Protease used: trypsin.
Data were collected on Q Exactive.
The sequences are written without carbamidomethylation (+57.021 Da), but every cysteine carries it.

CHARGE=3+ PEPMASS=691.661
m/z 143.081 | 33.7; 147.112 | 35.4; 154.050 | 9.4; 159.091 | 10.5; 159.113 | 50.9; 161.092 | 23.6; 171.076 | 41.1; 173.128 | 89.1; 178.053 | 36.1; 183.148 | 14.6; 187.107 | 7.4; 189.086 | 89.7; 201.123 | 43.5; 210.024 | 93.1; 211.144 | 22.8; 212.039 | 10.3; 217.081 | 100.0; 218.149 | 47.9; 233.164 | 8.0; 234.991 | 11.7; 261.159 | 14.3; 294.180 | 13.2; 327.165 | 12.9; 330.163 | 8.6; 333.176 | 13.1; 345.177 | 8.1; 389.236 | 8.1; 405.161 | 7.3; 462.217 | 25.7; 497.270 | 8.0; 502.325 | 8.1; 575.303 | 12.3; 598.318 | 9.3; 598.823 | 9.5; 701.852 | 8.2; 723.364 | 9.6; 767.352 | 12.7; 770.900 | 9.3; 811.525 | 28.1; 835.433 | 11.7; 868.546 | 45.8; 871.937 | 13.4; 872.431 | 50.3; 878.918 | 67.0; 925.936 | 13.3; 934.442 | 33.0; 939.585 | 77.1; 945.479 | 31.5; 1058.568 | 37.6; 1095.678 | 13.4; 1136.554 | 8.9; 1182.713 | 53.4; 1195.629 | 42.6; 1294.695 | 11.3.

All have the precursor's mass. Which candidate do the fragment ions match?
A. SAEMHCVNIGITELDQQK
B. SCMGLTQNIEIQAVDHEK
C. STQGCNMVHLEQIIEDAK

C: STQGCNMVHLEQIIEDAK.

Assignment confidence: very high
Explained peaks: 147.112 -> y1; 161.092 -> a2; 171.076 -> b2-H2O; 189.086 -> b2; 201.123 -> y2-NH3; 218.149 -> y2; 333.176 -> y3; 462.217 -> y4; 575.303 -> y5; 598.318 -> y10 2+; 598.823 -> y10 2+ isotope; 878.918 -> y15 2+; 934.442 -> y16-NH3 2+; 945.479 -> y8; 1058.568 -> y9; 1195.629 -> y10; 1294.695 -> y11
Further peaks fit a co-eluting peptide: TVSGVAGPLVILEK (2+), giving 345.177 -> b4; 389.236 -> y3; 502.325 -> y4; 811.525 -> y7; 868.546 -> y8; 939.585 -> y9; 1095.678 -> y11